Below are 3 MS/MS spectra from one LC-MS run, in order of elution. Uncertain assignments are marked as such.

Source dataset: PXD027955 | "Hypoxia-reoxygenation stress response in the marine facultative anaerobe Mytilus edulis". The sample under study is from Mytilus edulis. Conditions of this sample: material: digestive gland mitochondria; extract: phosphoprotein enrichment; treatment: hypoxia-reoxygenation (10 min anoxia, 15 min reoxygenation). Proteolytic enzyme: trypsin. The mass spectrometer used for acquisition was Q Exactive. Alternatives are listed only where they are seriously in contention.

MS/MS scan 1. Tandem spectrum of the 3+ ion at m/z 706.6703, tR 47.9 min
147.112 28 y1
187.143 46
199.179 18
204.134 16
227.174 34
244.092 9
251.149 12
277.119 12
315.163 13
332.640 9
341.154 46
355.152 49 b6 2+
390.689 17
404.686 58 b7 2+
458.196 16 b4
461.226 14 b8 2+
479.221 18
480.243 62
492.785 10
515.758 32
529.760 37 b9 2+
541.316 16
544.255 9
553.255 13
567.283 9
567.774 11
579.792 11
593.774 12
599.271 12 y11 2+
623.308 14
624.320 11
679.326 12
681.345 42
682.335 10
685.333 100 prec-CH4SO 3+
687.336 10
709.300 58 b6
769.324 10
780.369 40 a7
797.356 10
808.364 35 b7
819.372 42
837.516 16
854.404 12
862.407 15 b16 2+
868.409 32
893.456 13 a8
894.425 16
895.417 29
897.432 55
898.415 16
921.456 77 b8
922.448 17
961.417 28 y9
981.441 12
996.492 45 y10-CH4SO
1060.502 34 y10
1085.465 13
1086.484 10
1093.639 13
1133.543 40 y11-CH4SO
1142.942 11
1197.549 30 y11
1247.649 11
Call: ADRDNHVLHVTDTGIGM[Oxidation]TK and a sodium ion in place of a proton (+21.982 Da), position not fixed by the fragments
Est. probability: 40%

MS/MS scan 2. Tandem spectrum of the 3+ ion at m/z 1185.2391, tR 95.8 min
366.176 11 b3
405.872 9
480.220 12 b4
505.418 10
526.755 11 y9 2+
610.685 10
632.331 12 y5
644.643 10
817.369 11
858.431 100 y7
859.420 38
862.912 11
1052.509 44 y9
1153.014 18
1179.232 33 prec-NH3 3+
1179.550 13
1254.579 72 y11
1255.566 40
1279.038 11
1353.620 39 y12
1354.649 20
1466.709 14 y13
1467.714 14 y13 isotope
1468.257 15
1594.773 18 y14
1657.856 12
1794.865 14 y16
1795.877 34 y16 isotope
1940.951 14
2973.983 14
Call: DLHNHEDKVTEVNNLAEQLVSDGHPEENTIR isolated at M+1
Est. probability: 85%
Modified residues: none | Chemical formula: C148H234N46O56

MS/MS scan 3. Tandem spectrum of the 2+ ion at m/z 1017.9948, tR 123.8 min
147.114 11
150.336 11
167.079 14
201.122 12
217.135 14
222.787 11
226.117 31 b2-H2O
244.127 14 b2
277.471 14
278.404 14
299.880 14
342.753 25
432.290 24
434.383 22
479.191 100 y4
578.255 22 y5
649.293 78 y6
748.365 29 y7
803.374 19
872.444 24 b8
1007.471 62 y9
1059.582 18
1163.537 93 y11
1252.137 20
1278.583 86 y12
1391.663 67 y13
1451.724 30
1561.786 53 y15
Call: DKTEGLLDGVMQVAVC[Propionamide]GTQ
Est. probability: 70%